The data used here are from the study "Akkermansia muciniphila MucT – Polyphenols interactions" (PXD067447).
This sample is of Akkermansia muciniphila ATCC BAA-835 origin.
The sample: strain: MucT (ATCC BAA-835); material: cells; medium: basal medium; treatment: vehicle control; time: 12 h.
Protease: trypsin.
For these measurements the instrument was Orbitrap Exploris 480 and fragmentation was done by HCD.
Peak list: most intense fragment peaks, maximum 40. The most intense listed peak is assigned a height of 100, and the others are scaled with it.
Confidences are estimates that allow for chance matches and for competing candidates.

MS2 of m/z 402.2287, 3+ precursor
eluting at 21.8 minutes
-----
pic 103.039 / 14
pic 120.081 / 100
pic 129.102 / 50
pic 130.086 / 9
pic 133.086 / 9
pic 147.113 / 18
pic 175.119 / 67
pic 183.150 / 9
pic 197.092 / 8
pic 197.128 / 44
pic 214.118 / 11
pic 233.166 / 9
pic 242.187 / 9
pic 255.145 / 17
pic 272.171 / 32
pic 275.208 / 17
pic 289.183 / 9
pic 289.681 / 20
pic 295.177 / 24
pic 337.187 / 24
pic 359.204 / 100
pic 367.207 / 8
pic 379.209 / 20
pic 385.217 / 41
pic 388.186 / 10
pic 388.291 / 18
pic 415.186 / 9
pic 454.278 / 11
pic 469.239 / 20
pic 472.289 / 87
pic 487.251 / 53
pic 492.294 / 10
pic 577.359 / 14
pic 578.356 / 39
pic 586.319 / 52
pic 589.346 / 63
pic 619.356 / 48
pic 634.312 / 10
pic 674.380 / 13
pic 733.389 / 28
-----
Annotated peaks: y1 +R at 175.119 | y2 +P at 272.171 | y3 +S at 359.204 | y4 +L at 472.289 | y5 +F at 619.356 | b4 at 388.186 | b5 +V at 487.251 | b6 +V at 586.319 | b7 +F at 733.389 | y2-NH3 at 255.145 | y4-H2O at 454.278 | b5-H2O at 469.239 | immonium F at 120.081
Suggested sequence: GSDKVVFLSPR
Probability: 99%
Alternative assignments: n/a
Mods: none | Precursor mass error: +2.6 ppm | Source protein: Glycosyl transferase group 1 (Amuc_2082, B2UPC0) | Location: 167-177 | Observed mass: 1203.664 Da | Residues the ladder does not order: G1-K4